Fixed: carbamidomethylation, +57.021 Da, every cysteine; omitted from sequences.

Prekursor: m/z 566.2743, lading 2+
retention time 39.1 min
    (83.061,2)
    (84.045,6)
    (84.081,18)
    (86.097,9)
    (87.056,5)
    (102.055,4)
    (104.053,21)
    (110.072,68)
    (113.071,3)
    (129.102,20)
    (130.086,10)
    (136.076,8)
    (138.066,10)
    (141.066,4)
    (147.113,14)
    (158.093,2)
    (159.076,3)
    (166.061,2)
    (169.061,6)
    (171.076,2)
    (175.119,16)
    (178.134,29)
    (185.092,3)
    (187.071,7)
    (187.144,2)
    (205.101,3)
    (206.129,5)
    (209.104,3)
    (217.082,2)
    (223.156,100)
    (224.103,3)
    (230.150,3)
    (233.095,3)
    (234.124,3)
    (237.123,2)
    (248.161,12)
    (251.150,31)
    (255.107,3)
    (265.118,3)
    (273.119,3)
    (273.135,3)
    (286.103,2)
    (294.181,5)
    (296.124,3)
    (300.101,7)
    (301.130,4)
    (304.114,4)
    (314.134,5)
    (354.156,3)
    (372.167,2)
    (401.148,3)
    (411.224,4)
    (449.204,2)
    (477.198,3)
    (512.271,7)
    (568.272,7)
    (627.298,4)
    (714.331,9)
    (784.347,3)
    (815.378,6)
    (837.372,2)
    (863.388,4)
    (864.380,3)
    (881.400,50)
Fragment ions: 84.045 is imm(E-H2O), 86.097 is imm(L/I), 102.055 is imm(E), 110.072 is imm(H), 136.076 is imm(Y), 158.093 is y1-NH3, 175.119 is y1, 185.092 is int PS, 217.082 is int SE, 223.156 is a2, 237.123 is int YT-CO, 251.150 is b2, 265.118 is int YT, 296.124 is int PSE-H2O, 314.134 is int PSE, 477.198 is int PSEY, 568.272 is y4, 784.347 is y6, 863.388 is y7-H2O, 864.380 is y7-NH3, 881.400 is y7
Leading candidate: HIPSEYTER (confidence 0.99)
Chemical formula: C49H74N14O17 | Monoisotopic mass: 1130.5356 Da | Precursor mass error: -1.4 ppm | Intensity explained: 56% | Bond coverage: 4 of 8 | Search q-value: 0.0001 | From protein: Global transcriptional regulator CodY (codY, P63843) | Taxon: Staphylococcus aureus | Measured neutral mass: 1130.534 Da | Residues whose order the peaks leave open: H1-I2, S4-E5, Y6-E8

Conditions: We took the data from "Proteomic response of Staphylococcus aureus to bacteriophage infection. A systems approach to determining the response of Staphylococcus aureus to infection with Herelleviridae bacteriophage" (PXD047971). Sample source (organism): Staphylococcus aureus. Recorded for this sample: strain: SA191REV (sequence type 239); material: cells; medium: LB. Enzyme: trypsin. Source instrument: Q Exactive HF.